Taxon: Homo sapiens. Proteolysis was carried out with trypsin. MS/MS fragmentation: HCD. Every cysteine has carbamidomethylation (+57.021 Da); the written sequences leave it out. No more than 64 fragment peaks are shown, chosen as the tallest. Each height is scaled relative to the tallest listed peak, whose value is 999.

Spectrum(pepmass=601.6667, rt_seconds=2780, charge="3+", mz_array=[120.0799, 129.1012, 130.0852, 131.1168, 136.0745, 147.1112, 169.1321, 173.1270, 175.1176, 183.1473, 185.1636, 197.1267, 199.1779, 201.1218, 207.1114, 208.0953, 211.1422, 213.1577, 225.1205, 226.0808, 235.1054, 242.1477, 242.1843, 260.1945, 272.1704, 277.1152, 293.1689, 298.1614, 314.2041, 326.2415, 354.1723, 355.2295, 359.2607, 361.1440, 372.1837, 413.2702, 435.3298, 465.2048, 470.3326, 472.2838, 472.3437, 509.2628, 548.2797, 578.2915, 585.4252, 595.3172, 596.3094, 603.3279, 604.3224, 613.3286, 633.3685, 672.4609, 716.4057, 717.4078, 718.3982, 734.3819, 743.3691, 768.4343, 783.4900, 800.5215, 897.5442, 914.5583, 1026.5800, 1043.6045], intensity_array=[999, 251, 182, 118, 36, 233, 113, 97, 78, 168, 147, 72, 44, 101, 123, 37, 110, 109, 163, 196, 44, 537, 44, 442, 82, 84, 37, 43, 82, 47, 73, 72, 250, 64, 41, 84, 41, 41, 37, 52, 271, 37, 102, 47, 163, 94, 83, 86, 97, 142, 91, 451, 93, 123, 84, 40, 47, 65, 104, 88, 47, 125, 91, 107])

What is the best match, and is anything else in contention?
IQIGNSFENQSILVLK
ID confidence: 99%

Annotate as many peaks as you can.
147.1112 [y1], 260.1945 [y2], 359.2607 [y3], 472.3437 [y4], 585.4252 [y5], 672.4609 [y6], 800.5215 [y7], 914.5583 [y8], 1043.6045 [y9], 242.1477 [b2], 355.2295 [b3], 613.3286 [b6], 129.1012 [y1-H2O], 130.0852 [y1-NH3], 242.1843 [y2-H2O], 783.4900 [y7-NH3], 897.5442 [y8-NH3], 1026.5800 [y9-NH3], 225.1205 [b2-NH3], 509.2628 [b5-NH3], 595.3172 [b6-H2O], 596.3094 [b6-NH3], 743.3691 [b7-NH3], 173.1270 [internal SI-CO], 185.1636 [internal LV-CO], 201.1218 [internal SI], 207.1114 [internal SF-CO], 213.1577 [internal LV], 235.1054 [internal SF], 277.1152 [internal FE], 314.2041 [internal SIL], 326.2415 [internal ILV], 372.1837 [internal IGNS], 413.2702 [internal SILV], 120.0799 [F immonium]

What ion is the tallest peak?
m/z 120.0799 is identified as F immonium, representing the immonium ion of phenylalanine.

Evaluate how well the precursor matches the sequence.
Error -8.6 ppm vs. calculated m/z 601.6719.

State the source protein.
Carboxypeptidase A5 (CPA5, Q8WXQ8), residues 163 to 178.

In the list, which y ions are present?
y1, y2, y3, y4, y5, y6, y7, y8 and y9.